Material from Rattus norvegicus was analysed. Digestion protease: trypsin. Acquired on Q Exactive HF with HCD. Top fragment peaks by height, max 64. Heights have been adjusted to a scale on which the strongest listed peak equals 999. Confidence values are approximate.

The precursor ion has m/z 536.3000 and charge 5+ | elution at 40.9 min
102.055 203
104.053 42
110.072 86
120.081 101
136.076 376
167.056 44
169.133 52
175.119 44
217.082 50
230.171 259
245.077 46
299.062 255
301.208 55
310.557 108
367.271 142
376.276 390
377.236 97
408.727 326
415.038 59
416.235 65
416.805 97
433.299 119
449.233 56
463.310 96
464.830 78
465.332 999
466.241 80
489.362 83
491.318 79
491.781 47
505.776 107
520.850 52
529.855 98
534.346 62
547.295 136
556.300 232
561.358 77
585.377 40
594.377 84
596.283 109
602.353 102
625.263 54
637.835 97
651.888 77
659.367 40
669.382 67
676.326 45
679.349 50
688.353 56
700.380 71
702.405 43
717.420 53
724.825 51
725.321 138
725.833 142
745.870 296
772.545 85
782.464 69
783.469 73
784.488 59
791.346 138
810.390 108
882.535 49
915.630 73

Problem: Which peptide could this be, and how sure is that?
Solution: [TMT6plex]-RGFC[Carbamidomethyl]FITYTDEEPVK[TMT6plex]K[TMT6plex] - almost certain

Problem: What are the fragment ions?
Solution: y1 (376.28), y2++ (367.27), y3++ (416.81), y4++ (465.33), y4+++ (310.56), y5++ (529.86), y6++ (594.38), y7++ (651.89), y8++ (702.41), b5++ (449.23), b6++ (505.78), b7++ (556.30), b8++ (637.84), b9++ (688.35), b10++ (745.87), b11++ (810.39), y5-H2O++ (520.85), b7-H2O++ (547.30), b9-H2O++ (679.35), int(TD) (217.08), int(DE) (245.08), imm E (102.06), imm F (120.08), imm Y (136.08), tag ion (230.17)

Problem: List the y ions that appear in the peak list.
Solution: y1, y2, y3, y4, y5, y6, y7 and y8.

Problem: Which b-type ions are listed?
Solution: b5, b6, b7, b8, b9, b10 and b11.